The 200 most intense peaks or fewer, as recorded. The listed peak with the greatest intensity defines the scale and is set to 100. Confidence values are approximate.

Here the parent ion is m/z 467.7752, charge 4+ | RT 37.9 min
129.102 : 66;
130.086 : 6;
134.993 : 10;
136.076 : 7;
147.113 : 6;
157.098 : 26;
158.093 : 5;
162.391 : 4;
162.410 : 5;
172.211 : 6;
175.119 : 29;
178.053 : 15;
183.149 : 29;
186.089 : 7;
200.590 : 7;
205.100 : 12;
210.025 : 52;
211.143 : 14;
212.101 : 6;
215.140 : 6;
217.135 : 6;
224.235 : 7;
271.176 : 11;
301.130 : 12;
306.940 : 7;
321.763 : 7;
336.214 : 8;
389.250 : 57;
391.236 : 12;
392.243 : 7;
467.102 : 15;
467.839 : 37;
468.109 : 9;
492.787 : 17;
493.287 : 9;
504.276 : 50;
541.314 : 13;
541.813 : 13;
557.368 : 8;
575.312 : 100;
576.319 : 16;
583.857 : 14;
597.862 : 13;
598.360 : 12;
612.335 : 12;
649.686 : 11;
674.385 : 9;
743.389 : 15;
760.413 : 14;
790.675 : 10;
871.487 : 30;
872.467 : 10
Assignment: KQGGLGAMKIPLVADTLR
How sure: very strong, 99%
PTMs: none; Elemental formula: C82H146N24O23S; Precursor mass error: +0.2 ppm; Intensity explained: 51%; Backbone bonds with an ion: 10 of 17; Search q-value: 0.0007; Source protein: thioredoxin-dependent peroxiredoxin (TDX, B5XAN1); Protein positions: 93-110; Observed mass: 1867.072 Da; Residues whose order the peaks leave open: K1-G6, P11-L12, T16-L17
Identified fragments:
| m/z | ion |
|---|---|
| 175.119 | y1 |
| 389.250 | y3 |
| 504.276 | y4 |
| 575.312 | y5 |
| 674.385 | y6 |
| 541.314 | b6 |
| 612.335 | b7 |
| 743.389 | b8 |
| 871.487 | b9 |
| 492.787 | b10^2+ |
| 597.862 | b12^2+ |
| 158.093 | y1-NH3 |
| 271.176 | y2-NH3 |
| 183.149 | int. IP-CO |
| 186.089 | int. QG |
| 211.143 | int. IP |
| 215.140 | int. TL |
| 493.287 | b10^2+ isotope |
| 576.319 | y5 isotope |
| 598.360 | b12^2+ isotope |

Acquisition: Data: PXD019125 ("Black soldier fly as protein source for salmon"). organism=Salmo salar. The study tested how diets with graded levels of black soldier fly larvae meal or paste, replacing part of the protein of a fishmeal and plant protein control diet, affect gut health, immune response and the skin mucus proteome of pre-smolt Atlantic salmon. Seven diets (two controls, three larvae meal levels, two larvae paste levels) were fed to triplicate tanks for seven weeks, and skin mucus from three fish per diet was analysed by label-free proteomics. Sample conditions: material: skin mucus; time: 7 weeks of feeding. Protease: trypsin. Fragmentation was carried out by HCD, with Q Exactive as the instrument.